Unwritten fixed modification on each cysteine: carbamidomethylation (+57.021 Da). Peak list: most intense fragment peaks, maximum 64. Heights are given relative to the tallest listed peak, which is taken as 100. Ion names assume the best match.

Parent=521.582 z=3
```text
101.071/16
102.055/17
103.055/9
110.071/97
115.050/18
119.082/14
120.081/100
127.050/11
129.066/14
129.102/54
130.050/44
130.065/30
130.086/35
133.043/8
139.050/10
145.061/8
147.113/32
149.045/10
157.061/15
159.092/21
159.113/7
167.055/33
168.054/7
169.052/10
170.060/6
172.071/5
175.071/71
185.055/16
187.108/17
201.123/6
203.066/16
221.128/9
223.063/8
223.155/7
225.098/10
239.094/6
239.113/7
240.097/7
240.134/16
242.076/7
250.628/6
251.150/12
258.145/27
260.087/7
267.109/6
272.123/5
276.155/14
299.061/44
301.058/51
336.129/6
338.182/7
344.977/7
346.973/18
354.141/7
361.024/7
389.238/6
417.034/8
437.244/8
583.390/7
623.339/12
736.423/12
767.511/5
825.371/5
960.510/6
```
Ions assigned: 120.081 F immonium | 110.071 H immonium | 175.071 a2+ | 129.102 y1-H2O+ | 130.086 y1-NH3+ | 147.113 y1+ | 258.145 y2-H2O+ | 102.055 E immonium | 203.066 b2+ | 185.055 b2-H2O+ | 276.155 y2+ | 736.423 y6+ | 623.339 y5+ | 251.150 internal HL | 127.050 internal SG-H2O | 225.098 internal SH | 437.244 y7++ | 145.061 internal SG | 260.087 b3+ | 223.155 internal HL-CO | 242.076 b3-H2O+ | 354.141 internal ESH | 338.182 internal SHL | 389.238 y3+ | 960.510 y8+ | 336.129 internal ESH-H2O | 201.123 internal LS | 272.123 internal GDV
Interpretation: DSGDVESHLSFLEK, firm, 99%
Mods: none
Chemical formula: C67H103N17O26
Share of listed intensity explained: 55%
Bond coverage: 9 of 13
Protein: Apolipoprotein A-IV (Apoa4, P02651)
Organism: Rattus norvegicus
Neutral mass: 1561.724 Da
Residues the ladder does not order: D1-S2, D4-E6, S10-F11

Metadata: This one is from Rattus norvegicus. Sample details: method: nanoLC-MS/MS, data-dependent acquisition, label-free. The peptides result from digestion with trypsin.